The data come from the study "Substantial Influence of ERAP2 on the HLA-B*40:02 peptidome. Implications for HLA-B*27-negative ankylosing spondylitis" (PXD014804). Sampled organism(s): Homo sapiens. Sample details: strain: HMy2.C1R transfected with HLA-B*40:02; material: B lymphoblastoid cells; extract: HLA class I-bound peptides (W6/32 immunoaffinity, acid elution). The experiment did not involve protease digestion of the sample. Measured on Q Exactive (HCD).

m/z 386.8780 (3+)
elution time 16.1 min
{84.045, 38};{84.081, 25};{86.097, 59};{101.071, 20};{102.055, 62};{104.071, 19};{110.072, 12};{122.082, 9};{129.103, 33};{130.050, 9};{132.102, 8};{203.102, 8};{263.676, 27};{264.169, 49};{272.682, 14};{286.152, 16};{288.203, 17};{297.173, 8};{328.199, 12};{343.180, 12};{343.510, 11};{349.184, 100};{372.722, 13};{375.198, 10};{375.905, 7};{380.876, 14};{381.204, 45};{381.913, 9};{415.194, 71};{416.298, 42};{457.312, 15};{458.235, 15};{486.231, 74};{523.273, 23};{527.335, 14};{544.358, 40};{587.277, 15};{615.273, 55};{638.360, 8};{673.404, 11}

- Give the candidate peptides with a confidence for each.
  REEAEQKRL (confidence 0.99)

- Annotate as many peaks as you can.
  84.045	E-H2O immonium
84.081	K-NH3 immonium
86.097	L/I immonium
101.071	Q immonium
102.055	E immonium
132.102	y1
264.169	y4-NH3 2+
272.682	y4 2+
286.152	b2
288.203	y2
328.199	y5-H2O 2+
372.722	y6 2+
380.876	precursor-H2O 3+
381.204	precursor-NH3 3+
415.194	b3
416.298	y3
458.235	a4
486.231	b4
527.335	y4-NH3
544.358	y4
587.277	a5
615.273	b5
673.404	y5

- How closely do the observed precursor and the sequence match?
  theoretical_mz=386.8790; error=-2.7 ppm.